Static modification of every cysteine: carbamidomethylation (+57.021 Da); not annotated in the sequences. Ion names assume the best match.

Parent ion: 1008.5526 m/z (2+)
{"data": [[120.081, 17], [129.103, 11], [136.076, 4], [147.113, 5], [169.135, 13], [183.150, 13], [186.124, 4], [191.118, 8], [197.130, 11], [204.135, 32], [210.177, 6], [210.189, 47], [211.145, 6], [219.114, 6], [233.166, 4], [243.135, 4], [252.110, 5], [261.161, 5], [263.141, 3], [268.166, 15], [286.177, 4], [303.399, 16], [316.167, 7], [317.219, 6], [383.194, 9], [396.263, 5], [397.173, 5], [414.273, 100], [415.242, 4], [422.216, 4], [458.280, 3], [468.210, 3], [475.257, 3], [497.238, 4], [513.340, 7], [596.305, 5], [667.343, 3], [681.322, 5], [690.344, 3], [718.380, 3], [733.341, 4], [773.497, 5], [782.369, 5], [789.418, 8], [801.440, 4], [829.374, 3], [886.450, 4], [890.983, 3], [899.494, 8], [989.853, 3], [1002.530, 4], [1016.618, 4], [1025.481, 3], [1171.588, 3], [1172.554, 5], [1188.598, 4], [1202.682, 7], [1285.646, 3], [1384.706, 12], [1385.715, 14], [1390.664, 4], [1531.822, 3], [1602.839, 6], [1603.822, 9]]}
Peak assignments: 147.113 -> y1 +K, 204.135 -> y2 +G, 317.219 -> y3 +I, 414.273 -> y4 +P, 513.340 -> y5 +V, 773.497 -> y7 +FL, 1016.618 -> y9 +KD, 1202.682 -> y11 +AD, 801.440 -> y15 2+, 899.494 -> y17 2+ +PV, 219.114 -> b2 +AF, 316.167 -> b3 +P, 1390.664 -> b13, 129.103 -> y1-H2O, 186.124 -> y2-H2O, 396.263 -> y4-H2O, 890.983 -> y17-NH3 2+, 191.118 -> a2, 169.135 -> int(PV-CO), 183.150 -> int(PI-CO), 197.130 -> int(PV), 211.145 -> int(PI), 233.166 -> int(FL-CO), 261.161 -> int(FL), 268.166 -> int(PVA), 383.194 -> int(PVAD), 475.257 -> int(DFLV), 497.238 -> int(PVADN), 596.305 -> int(PVADNV), 120.081 -> imm. F
Possible sequences:
1) AFPVADNVADKDFLVPIGK | 99%
Mods: none
Error: +8.9 ppm
Protein match: Pyruvate dehydrogenase E1 component subunit beta, mitochondrial (Pdhb, Q7K5K3)
Measured neutral mass: 2015.091 Da
Specificity: one end was not made by the enzyme

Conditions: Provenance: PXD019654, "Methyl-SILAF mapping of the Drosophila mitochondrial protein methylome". The sample originates from Drosophila melanogaster. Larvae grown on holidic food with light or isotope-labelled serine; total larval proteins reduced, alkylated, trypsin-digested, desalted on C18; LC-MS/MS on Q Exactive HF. The peptides result from digestion with trypsin. Fragmentation mode: HCD.